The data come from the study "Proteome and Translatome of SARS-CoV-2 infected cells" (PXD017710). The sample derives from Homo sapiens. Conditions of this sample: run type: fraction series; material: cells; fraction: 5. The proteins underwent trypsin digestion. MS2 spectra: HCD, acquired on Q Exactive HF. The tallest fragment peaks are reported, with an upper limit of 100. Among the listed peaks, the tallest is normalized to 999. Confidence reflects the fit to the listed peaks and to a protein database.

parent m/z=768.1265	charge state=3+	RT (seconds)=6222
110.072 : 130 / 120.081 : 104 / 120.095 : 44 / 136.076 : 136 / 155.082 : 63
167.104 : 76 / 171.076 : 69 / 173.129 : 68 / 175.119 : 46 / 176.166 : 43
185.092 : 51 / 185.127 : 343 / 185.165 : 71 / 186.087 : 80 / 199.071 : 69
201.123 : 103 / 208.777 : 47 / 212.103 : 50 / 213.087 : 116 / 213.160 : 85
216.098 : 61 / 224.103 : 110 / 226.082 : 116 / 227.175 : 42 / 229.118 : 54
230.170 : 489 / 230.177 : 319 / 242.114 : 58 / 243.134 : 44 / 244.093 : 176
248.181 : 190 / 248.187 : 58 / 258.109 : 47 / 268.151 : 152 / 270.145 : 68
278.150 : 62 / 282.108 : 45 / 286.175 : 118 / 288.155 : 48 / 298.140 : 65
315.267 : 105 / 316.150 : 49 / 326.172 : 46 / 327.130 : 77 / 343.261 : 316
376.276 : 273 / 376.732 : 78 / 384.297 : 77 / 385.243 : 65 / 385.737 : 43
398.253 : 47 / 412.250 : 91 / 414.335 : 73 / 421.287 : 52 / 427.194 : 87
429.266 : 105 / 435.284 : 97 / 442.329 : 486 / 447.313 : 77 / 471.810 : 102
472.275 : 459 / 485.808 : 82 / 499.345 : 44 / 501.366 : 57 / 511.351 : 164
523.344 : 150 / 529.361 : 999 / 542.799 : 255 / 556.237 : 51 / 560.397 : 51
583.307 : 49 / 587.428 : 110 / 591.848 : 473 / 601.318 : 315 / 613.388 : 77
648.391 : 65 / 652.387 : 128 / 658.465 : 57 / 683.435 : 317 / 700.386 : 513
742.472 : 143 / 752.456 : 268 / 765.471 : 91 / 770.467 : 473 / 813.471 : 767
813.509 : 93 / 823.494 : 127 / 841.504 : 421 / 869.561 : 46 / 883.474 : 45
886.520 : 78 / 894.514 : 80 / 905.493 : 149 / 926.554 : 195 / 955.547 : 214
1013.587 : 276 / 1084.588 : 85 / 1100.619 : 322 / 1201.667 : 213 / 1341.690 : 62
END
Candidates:
1) [+229.1629]-K[+229.1629]APNTPDILEIEFK[+229.1629] | 0.90
Precursor error: +1.0 ppm; Bond coverage: 11 of 13; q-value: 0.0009; Organism: Homo sapiens; Residues whose order the peaks leave open: P3-N4, P6-D7
Peak assignments: 120.08 F immonium, 230.17 intact tag, 376.28 y1+, 435.28 b4++, 485.81 b5++, 523.34 y2+, 587.43 b1+, 591.85 b7++, 648.39 b8++, 652.39 y3+, 658.47 b2+, 765.47 y4+, 869.56 b4+, 894.51 y5+